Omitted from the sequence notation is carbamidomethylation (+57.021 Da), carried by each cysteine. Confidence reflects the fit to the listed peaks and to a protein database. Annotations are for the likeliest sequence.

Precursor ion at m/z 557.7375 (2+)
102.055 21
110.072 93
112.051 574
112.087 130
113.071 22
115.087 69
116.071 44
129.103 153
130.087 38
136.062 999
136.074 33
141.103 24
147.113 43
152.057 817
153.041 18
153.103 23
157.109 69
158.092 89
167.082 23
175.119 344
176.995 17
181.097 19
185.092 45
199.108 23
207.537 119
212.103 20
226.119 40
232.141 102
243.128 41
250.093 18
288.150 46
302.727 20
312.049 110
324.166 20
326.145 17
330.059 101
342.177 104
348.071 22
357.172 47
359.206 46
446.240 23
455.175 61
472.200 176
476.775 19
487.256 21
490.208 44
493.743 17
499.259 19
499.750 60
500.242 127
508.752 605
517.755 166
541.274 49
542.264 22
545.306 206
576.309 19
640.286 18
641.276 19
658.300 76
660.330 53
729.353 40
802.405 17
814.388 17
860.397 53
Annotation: prec-H3PO4++ 508.752, y1 175.119, y5 545.306, b4-H3PO4 472.200, Imm-R-NH3 112.087, y3-NH3 342.177, y1-NH3 158.092, b6-H3PO4 658.300, y1-H2O 157.109, y8-H3PO4 860.397, y6 660.330, b3-H3PO4 357.172, b2 288.150, y3 359.206, y7-H3PO4 729.353, y4 446.240
Possible peptides:
#1 RMS[Phospho]DVSPSR	99%
Elemental formula: C40H72N15O18PS
Theoretical neutral mass: 1113.4638 Da
Precursor error: -3.0 ppm
Bond coverage: 6 of 8
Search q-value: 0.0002
Protein match: Type I phosphodiesterase/nucleotide pyrophosphatase (NCU00632, Q7SI20)
Precursor neutral mass: 1113.460 Da
Order not fixed by the main ion series: R1-M2, P7-S8

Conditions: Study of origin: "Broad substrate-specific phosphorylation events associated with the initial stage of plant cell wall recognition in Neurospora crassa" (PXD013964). The sample comes from Neurospora crassa. Sample details: strain: FGSC 2489; genotype: wild type; medium: Vogel's salts, pre-grown on 2% sucrose; treatment: D-glucose; dose: 2 mM; time: 2 minute; extract: IMAC phosphopeptide enrichment. Enzymatic digestion was performed using trypsin. Note that the instrument was Q Exactive.